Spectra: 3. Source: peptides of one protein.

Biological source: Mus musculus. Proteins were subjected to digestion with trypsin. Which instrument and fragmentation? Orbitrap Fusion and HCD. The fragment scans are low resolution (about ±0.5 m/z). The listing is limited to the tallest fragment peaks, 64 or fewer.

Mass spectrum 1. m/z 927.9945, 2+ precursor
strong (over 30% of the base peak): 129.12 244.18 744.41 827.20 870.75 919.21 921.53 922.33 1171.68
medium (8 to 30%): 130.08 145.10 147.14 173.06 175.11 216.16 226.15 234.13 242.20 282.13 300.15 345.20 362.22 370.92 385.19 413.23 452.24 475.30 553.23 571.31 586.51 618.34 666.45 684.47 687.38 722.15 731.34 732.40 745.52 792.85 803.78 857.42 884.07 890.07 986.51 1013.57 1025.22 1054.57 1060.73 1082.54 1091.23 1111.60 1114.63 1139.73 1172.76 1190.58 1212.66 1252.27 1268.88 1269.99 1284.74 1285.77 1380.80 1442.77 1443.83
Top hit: DSPIGTLGKELGPDLQSK (0.99)
Annotation:
147.14 y1
234.13 y2
362.22 y3
475.30 y4
687.38 y6
744.41 y7
857.42 y8
986.51 y9
1114.63 y10
1171.68 y11
586.51 y11++
1284.74 y12
1442.77 y14
722.15 y14++
827.20 y16++
870.75 y17++
300.15 b3
413.23 b4
571.31 b6
1111.60 b11
1380.80 b14
129.12 y1-H2O
216.16 y2-H2O
345.20 y3-NH3
282.13 b3-H2O
452.24 b5-H2O
553.23 b6-H2O
666.45 b7-H2O
175.11 a2
385.19 a4
684.47 b7 or y13-H2O++
919.21 parent-H2O++
745.52 y7 isotope
1172.76 y11 isotope
1285.77 y12 isotope
1443.83 y14 isotope

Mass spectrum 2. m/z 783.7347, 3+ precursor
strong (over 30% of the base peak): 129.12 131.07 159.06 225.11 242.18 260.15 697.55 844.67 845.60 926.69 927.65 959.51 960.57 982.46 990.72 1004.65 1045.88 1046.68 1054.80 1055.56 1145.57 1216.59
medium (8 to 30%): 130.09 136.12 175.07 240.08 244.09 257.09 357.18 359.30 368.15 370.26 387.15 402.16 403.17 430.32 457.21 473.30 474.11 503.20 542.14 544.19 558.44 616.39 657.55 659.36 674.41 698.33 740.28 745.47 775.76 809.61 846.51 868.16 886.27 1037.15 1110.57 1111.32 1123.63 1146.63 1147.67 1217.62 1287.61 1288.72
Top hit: LQQQYASDKAAWDVEWAVLK (0.99)
Annotation:
260.15 y2
359.30 y3
430.32 y4
616.39 y5
745.47 y6
959.51 y8
1145.57 y9
1216.59 y10
1287.61 y11
809.61 y14++
926.69 y16++
990.72 y17++
1054.80 y18++
242.18 b2
370.26 b3
1045.88 b18++
129.12 y1-H2O
225.11 b2-NH3
558.44 b10-H2O++
844.67 y7 or y15++
136.12 imm. Y
159.06 imm. W
1146.63 y9 isotope
1217.62 y10 isotope
1288.72 y11 isotope

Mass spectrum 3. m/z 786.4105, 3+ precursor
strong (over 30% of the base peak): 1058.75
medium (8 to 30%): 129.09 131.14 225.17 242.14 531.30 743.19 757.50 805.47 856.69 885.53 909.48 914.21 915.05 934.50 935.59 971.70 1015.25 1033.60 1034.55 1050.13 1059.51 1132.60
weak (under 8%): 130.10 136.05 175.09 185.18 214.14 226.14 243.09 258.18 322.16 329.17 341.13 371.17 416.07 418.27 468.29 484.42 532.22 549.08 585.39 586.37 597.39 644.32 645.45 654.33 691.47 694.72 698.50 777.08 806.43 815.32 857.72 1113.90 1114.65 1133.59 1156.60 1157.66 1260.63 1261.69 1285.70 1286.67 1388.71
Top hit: LQSSDGGPLNKQVVENQQLFR (0.99)
Annotation:
175.09 y1
322.16 y2
691.47 y5
805.47 y6
934.50 y7
1033.60 y8
1132.60 y9
1260.63 y10
1388.71 y11
885.53 y15++
914.21 y16++
971.70 y17++
1015.25 y18++
1058.75 y19++
242.14 b2
329.17 b3
531.30 b5
777.08 b15++
418.27 y3-NH3
1114.65 y9-H2O
225.17 b2-NH3
214.14 a2
532.22 b5 isotope
806.43 y6 isotope
935.59 y7 isotope
1034.55 y8 isotope
1133.59 y9 isotope
1261.69 y10 isotope

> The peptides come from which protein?
Microtubule cross-linking factor 1 (Mtcl1, Q3UHU5).